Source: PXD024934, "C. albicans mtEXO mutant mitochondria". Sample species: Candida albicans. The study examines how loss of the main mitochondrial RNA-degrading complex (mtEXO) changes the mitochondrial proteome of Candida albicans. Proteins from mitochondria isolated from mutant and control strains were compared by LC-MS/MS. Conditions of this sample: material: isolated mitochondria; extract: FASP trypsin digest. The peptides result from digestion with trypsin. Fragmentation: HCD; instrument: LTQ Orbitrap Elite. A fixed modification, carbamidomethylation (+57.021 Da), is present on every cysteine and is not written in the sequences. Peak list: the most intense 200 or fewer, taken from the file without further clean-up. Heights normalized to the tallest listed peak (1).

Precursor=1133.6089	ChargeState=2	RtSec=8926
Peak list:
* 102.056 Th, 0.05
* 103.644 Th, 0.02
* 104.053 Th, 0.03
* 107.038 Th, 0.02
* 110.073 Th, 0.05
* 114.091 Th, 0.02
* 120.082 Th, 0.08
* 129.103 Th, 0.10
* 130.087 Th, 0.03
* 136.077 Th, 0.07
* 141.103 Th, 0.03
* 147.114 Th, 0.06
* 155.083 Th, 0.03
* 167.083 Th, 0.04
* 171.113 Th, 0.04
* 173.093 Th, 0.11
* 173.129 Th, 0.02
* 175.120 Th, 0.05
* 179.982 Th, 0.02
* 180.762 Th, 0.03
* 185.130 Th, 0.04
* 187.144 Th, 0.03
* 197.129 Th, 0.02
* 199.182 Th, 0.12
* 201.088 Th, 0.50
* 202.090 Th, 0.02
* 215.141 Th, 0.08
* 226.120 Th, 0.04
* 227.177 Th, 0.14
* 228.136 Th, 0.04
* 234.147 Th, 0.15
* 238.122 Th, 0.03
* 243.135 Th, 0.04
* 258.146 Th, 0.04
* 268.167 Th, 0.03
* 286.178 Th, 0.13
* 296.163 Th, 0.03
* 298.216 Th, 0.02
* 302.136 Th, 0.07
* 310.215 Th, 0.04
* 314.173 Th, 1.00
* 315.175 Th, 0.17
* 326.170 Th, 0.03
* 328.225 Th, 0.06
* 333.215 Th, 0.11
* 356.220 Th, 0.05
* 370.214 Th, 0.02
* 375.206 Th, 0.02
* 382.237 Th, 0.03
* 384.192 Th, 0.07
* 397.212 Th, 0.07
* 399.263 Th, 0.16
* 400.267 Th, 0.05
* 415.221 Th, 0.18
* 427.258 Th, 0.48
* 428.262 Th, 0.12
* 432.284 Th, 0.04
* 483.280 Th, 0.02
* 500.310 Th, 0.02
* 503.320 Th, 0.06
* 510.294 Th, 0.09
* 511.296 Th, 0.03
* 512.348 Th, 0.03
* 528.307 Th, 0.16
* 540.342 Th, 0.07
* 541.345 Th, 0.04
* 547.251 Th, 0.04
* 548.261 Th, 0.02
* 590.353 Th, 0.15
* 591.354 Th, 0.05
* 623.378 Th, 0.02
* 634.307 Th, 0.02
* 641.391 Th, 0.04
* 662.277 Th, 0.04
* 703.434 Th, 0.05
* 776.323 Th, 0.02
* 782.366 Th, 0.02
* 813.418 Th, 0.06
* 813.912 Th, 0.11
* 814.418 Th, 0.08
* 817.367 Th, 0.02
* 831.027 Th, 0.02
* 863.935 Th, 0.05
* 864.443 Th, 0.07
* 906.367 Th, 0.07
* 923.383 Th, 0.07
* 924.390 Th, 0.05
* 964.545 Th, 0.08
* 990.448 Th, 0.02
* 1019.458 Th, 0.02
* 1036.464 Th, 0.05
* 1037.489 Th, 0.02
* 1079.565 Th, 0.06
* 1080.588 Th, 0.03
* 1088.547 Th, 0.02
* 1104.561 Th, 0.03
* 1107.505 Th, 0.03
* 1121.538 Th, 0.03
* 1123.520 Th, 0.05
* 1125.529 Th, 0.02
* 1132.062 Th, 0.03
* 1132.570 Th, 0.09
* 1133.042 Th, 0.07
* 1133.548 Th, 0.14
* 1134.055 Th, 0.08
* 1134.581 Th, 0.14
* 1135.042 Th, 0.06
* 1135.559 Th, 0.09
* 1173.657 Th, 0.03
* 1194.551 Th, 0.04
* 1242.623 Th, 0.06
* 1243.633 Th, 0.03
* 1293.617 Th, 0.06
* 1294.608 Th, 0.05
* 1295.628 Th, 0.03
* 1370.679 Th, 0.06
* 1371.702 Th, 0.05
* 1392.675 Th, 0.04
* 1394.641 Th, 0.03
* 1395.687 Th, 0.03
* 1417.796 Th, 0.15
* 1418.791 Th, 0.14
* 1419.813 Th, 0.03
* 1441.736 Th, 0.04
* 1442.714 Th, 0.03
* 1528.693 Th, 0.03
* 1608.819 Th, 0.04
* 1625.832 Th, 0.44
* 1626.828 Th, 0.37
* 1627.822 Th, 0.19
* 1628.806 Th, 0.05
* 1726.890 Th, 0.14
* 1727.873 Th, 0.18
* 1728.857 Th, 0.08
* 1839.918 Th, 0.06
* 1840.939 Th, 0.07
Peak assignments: y1 147.114 | y2 234.147 | y3 333.215 | y4 432.284 | y5 503.320 | y6 590.353 | y7 703.434 | y9 964.545 | y10 1079.565 | y11 1242.623 | y13 1441.736 | y15 1625.832 | y15(2+) 813.418 | y16 1726.890 | y16(2+) 863.935 | b2 201.088 | b3 314.173 | b4 427.258 | b5 540.342 | b6 641.391 | y1-H2O 129.103 | y1-NH3 130.087 | y15-NH3 1608.819 | b3-H2O 296.163 | b6-H2O 623.378 | a2 173.093 | a3 286.178 | a4 399.263 | a5 512.348 | int. AV 171.113 | int. IT-CO 187.144 | int. IT-H2O 197.129 | int. II-CO 199.182 | int. IT 215.141 | int. II 227.177 | int. EI 243.135 | int. SAV 258.146 | int. IIT-H2O 310.215 | int. IIT 328.225 | int. EII 356.220 | int. NFI 375.206 | int. PSAQ 384.192 | int. PSAQY 547.251 | int. PSAQYD 662.277 | imm(E) 102.056 | imm(F) 120.082 | imm(Y) 136.077 | b2+i 202.090 | b3+i 315.175 | a4+i 400.267 | b4+i 428.262 | b5+i 541.345 | y6+i 591.354 | y16(2+)+i 864.443 | y11+i 1243.633 | y15+i 1626.828 | y15+2i 1627.822
Candidate: AEIIITPSAQYDNFISAVVSK, very strong
Monoisotopic mass: 2265.1893 Da
Matched intensity: 61%
Backbone bonds with an ion: 16 of 20
Taxon: Candida albicans
Measured neutral mass: 2265.203 Da
Residues the ladder does not order: A1-E2, P7-S8, A9-Q10, N13-F14